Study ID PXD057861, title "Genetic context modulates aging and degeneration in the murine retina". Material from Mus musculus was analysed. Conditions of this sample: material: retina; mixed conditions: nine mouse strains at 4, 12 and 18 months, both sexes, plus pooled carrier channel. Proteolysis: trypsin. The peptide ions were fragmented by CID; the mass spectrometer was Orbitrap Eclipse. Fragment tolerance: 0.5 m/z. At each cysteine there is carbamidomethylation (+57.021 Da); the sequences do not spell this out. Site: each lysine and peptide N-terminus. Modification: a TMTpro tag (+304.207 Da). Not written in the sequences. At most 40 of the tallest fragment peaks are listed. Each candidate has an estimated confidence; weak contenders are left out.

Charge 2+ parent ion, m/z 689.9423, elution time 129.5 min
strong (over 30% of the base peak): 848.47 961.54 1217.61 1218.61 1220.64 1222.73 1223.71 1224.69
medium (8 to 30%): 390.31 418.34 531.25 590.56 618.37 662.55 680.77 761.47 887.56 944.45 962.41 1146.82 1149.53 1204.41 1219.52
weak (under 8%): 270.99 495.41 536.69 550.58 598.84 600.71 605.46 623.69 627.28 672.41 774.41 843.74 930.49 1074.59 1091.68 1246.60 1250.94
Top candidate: LLSVGLGFLR, probability 99%
Modifications: only the fixed ones; Bond coverage: 7 of 9; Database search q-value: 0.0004; Protein: Protein LYRIC (Mtdh, Q80WJ7); Organism: Mus musculus; Order taken from the database: G7-F8, L9-R10
Fragment annotation:
- 605.46: y5
- 662.55: y6
- 761.47: y7
- 848.47: y8
- 961.54: y9
- 418.34: b1
- 531.25: b2
- 618.37: b3
- 774.41: b5
- 887.56: b6
- 1091.68: b8
- 1074.59: b8-NH3
- 390.31: a1
- 590.56: a3
- 944.45: b7 or y9-NH3
- 680.77: prec-H2O++
- 962.41: y9 13C